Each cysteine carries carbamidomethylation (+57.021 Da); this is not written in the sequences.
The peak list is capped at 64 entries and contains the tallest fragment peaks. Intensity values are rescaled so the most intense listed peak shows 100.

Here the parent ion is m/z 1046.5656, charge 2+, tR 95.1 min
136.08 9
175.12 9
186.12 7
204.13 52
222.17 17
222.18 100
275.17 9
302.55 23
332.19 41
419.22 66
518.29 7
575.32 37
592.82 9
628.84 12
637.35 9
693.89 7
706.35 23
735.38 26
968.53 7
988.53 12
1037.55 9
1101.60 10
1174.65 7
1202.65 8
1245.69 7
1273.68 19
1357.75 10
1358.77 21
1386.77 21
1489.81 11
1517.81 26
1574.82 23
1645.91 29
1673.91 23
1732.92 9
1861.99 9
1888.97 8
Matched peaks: 204.13 y2 +GK, 275.17 y3 +A, 332.19 y4 +G, 419.22 y5 +S, 518.29 y6 +V, 575.32 y7 +G, 706.35 y8 +M, 1357.75 y15, 968.53 y20^2+, 735.38 b7, 988.53 b10 +PGV, 1101.60 b11 +L, 1202.65 b12 +T, 1273.68 b13 +A, 637.35 b13^2+, 1386.77 b14 +L, 693.89 b14^2+, 1517.81 b15 +M, 1574.82 b16 +G, 1673.91 b17 +V, 1888.97 b20 +SGA, 186.12 y2-H2O, 592.82 b12-H2O^2+, 628.84 b13-NH3^2+, 1174.65 a12, 1245.69 a13, 1358.77 a14, 1489.81 a15, 1645.91 a17, 1037.55 prec-H2O^2+
Match: GVTSSFRPGVLTALMGVSGAGK [firm]
PTMs: none
Chemical formula: C91H154N26O28S
Calculated mass: 2091.1147 Da
From protein: ABC transporter G family member 36 (KK1_000322, A0A151SHB4)
Species: Cajanus cajan
Precursor neutral mass: 2091.117 Da
Order not shown by the fragments: G1-V2, T3-R7, P8-V10, G21-K22

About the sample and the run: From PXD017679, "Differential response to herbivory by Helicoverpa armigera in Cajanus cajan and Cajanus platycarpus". The sample material stems from Cajanus cajan. Experimental condition: material: leaf. Cleaved with trypsin. Acquisition instrument: Q Exactive HF.